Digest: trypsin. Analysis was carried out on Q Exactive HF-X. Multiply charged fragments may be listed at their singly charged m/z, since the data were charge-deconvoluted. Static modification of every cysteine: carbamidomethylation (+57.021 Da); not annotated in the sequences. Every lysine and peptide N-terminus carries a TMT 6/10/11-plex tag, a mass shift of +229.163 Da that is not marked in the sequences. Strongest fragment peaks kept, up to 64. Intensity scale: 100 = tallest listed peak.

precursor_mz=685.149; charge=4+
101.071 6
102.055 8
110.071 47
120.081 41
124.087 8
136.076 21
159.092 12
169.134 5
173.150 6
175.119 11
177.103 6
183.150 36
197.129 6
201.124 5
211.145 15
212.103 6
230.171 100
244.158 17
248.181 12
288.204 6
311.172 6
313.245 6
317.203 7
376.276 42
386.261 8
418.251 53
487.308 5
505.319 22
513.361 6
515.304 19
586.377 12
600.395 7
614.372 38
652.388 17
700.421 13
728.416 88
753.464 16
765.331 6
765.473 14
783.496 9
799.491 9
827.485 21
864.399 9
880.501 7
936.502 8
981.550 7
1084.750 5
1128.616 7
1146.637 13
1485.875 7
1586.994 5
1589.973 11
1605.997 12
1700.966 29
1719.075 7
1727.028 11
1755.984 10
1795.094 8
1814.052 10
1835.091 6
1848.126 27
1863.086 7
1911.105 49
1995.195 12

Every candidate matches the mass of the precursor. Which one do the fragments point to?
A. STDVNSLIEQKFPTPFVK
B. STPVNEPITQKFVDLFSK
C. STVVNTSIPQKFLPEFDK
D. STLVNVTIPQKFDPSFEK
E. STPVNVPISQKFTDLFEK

E
Matches (b and y ions) = 3 for A, 7 for B, 3 for C, 6 for D and 17 for E.

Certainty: 99%
Explained peaks: 101.071 (Imm-Q), 102.055 (Imm-E), 120.081 (Imm-F), 169.134 (internal PV-CO), 183.150 (internal PI-CO), 197.129 (internal PV), 201.124 (internal IS), 211.145 (internal PI), 230.171 (cleaved tag), 244.158 (y2-H2O++), 311.172 (internal PVN), 317.203 (b1), 376.276 (y1), 418.251 (b2), 487.308 (a3), 505.319 (y2), 515.304 (b3), 586.377 (a4), 614.372 (b4), 652.388 (y3), 700.421 (a5), 728.416 (b5), 765.473 (y4), 783.496 (internal PISQK), 799.491 (a6), 827.485 (b6), 880.501 (y5), 981.550 (y6), 1128.616 (y7), 1485.875 (y8), 1700.966 (y10), 1814.052 (y11), 1911.105 (y12)